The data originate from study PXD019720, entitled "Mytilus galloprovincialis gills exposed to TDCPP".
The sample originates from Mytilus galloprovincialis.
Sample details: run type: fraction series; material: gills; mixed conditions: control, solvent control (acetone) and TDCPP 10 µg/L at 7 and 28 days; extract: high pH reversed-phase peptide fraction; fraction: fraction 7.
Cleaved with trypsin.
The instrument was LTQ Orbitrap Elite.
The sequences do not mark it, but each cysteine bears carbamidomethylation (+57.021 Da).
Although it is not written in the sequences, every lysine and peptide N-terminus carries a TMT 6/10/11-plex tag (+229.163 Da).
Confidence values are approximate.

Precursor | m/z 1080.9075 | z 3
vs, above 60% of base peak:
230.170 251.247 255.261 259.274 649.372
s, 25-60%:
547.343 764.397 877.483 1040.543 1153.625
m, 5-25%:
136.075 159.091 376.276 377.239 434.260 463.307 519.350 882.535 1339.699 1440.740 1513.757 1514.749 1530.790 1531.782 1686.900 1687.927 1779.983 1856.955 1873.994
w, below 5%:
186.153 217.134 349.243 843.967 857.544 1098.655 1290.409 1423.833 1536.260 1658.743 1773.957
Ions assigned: 376.276: y1 +K | 463.307: y2 +S | 649.372: y4 +GE | 764.397: y5 +D | 877.483: y6 +L | 1040.543: y7 +Y | 1153.625: y8 +I | 1339.699: y9 +W | 1440.740: y10 +T | 377.239: b1 +F | 434.260: b2 +G | 547.343: b3 +I | 1686.900: b13 | 843.967: b13^2 | 882.535: b6-NH3 | 349.243: a1 | 519.350: a3 | 136.075: immonium Y | 159.091: immonium W | 230.170: tag ion
Best hit: FGIPVRPFINSNDNTWIYLDGESK, 99%
Modified residues: only the fixed ones; Elemental formula: C144[13C]8H228N34[15N]2O42; Calculated monoisotopic mass: 3239.7021 Da; Precursor mass error: -0.4 ppm; Backbone bonds with an ion: 13 of 23; Protein's organism: Mytilus galloprovincialis; Neutral mass: 3239.701 Da; Order not fixed by the main ion series: P4-D13, G21-E22